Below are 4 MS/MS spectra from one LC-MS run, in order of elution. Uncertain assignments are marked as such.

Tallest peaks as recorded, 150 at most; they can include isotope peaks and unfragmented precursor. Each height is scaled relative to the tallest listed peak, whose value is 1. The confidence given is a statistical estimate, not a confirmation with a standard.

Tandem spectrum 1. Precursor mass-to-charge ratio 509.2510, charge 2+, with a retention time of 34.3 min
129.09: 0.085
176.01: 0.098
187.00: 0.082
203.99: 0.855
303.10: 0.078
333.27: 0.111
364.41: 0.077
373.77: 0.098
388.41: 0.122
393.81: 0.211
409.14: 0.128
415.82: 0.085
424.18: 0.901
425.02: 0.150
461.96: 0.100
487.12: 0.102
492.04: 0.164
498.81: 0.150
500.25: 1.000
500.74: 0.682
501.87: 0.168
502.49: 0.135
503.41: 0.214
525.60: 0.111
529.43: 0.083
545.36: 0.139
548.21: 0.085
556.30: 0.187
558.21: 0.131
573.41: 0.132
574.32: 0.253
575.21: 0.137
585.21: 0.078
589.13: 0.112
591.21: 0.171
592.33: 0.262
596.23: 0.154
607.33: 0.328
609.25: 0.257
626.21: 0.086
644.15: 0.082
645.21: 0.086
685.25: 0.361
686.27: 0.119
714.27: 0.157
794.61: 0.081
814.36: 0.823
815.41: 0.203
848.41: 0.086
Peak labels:
129.09 → y1-H2O
203.99 → y2
333.27 → y3
373.77 → y6 2+
409.14 → b4
424.18 → y7 2+
500.25 → parent-H2O 2+
556.30 → b5
591.21 → y5-H2O
609.25 → y5
685.25 → b6
686.27 → b6 isotope
814.36 → b7
815.41 → b7 isotope
Hits:
1. GITHFEEGK (confidence 85%)
Modifications: none
Calculated mass: 1016.4927 Da
Precursor error: -5.2 ppm
Bonds covered: 6 of 8
Observed mass: 1016.487 Da
Residues the ladder does not order: G1-I2, G8-K9

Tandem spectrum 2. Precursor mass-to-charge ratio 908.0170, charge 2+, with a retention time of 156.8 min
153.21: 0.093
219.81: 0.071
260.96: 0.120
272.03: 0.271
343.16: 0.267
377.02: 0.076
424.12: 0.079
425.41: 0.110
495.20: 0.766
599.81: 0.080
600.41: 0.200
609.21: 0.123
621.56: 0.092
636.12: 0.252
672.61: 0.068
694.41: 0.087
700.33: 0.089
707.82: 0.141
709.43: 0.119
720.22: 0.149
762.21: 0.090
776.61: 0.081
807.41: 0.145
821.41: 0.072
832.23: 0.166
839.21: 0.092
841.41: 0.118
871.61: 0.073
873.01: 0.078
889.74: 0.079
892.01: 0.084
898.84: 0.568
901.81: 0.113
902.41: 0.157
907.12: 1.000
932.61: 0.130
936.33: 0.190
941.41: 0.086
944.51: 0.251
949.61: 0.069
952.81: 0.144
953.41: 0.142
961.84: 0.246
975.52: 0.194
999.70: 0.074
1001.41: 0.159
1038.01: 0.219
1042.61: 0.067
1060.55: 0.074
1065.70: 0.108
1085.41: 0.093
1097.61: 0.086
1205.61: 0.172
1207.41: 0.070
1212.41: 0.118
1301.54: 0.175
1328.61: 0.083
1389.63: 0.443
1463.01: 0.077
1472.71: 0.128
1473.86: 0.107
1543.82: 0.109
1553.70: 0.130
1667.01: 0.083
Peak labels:
272.03 → y2
343.16 → y3
424.12 → y4-H2O
600.41 → b5
871.61 → y8
898.84 → parent-H2O 2+
944.51 → b8
999.70 → y9
1328.61 → y12
1472.71 → b13
1473.86 → b13 isotope
1543.82 → b14
Hits:
1. ILFLLSEQSINDVAPR (confidence 30%)
Observed mass: 1814.019 Da

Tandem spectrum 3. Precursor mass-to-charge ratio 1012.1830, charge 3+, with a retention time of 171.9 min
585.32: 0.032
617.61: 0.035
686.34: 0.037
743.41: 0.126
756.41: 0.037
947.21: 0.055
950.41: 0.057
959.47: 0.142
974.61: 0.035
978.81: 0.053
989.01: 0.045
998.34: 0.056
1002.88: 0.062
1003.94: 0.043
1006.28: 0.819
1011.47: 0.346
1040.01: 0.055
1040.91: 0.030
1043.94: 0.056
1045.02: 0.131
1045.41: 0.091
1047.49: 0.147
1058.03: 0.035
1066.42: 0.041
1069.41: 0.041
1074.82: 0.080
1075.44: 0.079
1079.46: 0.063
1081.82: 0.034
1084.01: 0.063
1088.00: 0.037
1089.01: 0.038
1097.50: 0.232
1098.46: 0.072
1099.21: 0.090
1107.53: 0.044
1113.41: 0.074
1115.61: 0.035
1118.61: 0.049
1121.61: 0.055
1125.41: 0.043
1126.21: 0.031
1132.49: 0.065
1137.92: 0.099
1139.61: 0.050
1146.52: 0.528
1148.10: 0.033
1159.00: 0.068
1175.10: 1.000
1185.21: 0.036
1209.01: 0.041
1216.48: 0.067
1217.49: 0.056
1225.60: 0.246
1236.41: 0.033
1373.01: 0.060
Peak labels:
585.32 → y5
686.34 → y6
743.41 → y7
947.21 → y18 2+
1006.28 → parent-H2O 3+
1047.49 → b20 2+
1097.50 → b21 2+
1137.92 → b22-H2O 2+
1146.52 → b22 2+
1175.10 → b23 2+
1225.60 → b24 2+
Hits:
1. VGPFEVESALIEHPSVMEAAVVGTPDPTR (confidence 90%)
Modifications: none
Calculated mass: 3033.5117 Da
Precursor error: +5.1 ppm
Bonds covered: 6 of 28
Observed mass: 3033.527 Da
Residues the ladder does not order: V1-I11, E12-A20, P25-R29

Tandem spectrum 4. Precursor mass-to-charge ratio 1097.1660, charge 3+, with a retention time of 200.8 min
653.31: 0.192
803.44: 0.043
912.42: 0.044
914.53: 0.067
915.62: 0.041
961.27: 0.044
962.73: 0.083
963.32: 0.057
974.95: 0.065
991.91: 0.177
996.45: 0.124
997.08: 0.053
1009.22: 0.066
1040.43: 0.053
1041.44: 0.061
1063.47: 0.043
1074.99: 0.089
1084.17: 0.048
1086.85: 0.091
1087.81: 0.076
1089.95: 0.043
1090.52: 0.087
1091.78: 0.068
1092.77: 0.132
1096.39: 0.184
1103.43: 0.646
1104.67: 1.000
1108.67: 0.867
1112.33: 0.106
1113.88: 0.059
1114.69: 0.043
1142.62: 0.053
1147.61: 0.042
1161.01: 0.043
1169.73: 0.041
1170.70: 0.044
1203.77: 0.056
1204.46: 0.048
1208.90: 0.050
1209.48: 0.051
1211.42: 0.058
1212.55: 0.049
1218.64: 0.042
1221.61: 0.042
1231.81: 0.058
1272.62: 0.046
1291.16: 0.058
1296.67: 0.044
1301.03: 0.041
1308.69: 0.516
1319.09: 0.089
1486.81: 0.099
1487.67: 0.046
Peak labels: no assignments
Hits: none found
Observed mass: 3288.476 Da

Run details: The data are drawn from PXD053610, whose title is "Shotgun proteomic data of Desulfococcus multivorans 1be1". Sample species: Desulfococcus multivorans DSM 2059. Recorded for this sample: strain: 1be1 (DSM 2059); material: cells; extract: whole-cell lysate, tryptic digest (soluble proteins, shotgun). Cleaved with trypsin. Acquired on Bruker Daltonics amaZon series. Low-resolution MS/MS; allow 0.5 m/z on fragment masses.